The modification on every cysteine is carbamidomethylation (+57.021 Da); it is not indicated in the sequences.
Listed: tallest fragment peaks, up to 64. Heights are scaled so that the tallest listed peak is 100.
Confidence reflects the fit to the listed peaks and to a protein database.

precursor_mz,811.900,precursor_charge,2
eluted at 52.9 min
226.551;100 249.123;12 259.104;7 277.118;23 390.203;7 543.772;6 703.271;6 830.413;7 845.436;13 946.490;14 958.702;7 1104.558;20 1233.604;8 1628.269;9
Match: EFLESATGPDNTLTK
Certainty: 90%
Calculated monoisotopic mass: 1621.7835 Da
Matched intensity: 47%
Bonds covered: 5 of 14
Protein: Heme haloperoxidase family profile domain-containing protein (FOMPIDRAFT_1048262, S8EAD3)
Residues: 175-189
Measured neutral mass: 1621.785 Da
Order not shown by the fragments: E1-F2, S5-A6, G8-K15
Peak labels:
226.551;100[?] 249.123;12[a(2)] 259.104;7[b(2)-H2O] 277.118;23[b(2)] 390.203;7[b(3)] 543.772;6[y(11)-H2O^2+] 703.271;6[?] 830.413;7[?] 845.436;13[y(8)] 946.490;14[y(9)] 958.702;7[?] 1104.558;20[y(11)] 1233.604;8[y(12)] 1628.269;9[?]

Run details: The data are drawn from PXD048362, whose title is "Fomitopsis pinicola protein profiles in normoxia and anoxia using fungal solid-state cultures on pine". In terms of species, the sample is from Fomitopsis pinicola. The sample was digested using trypsin. Which instrument? Orbitrap Exploris 480.